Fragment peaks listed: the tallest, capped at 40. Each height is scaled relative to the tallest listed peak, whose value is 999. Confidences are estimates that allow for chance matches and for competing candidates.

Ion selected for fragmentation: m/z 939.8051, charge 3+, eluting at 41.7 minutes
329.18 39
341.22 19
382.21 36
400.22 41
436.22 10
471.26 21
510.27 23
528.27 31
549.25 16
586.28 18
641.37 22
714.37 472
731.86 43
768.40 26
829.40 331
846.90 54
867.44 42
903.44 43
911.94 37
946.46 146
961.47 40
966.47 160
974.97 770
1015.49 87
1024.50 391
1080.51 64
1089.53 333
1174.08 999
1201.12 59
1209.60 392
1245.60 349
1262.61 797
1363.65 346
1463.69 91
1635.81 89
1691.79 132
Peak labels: y3 (341.22) | y6 (714.37) | y7 (829.40) | y8 (966.47) | y11 (1262.61) | y12 (1363.65) | y13++ (731.86) | y15 (1691.79) | y17++ (946.46) | y18++ (974.97) | y19++ (1024.50) | y22++ (1174.08) | y23++ (1209.60) | b3 (329.18) | b4 (400.22) | b5 (471.26) | b6 (528.27) | b7 (641.37) | y11-NH3 (1245.60) | y19-H2O++ (1015.49) | y20-NH3++ (1080.51) | b4-H2O (382.21) | b6-H2O (510.27) | b17-NH3 (1635.81)
Hits:
1. SLQAAGLEVGSINDVTPQAHN[Deamidated]GC[Carbamidomethyl]RPPK - 99%
Modifications: deamidation on N21 and carbamidomethylation on C23
Formula: C118H193N37O41S
Calculated mass: 2816.3875 Da
Protein match: Small ribosomal subunit protein uS11 (rpsK, A0AAI8ZK71)
Location: 102-128
Residues the ladder does not order: S1-Q3, S11-I12, N13-D14, P17-A19, G22-R24, P25-K27

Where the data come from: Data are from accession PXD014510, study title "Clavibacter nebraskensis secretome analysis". The sample analysed here came from Clavibacter nebraskensis NCPPB 2581. Sample details: material: bacterial secretome; strain: DOAB232 (weakly aggressive); medium: tomato xylem sap (non-host). For digestion, trypsin was used. Acquired on Q Exactive.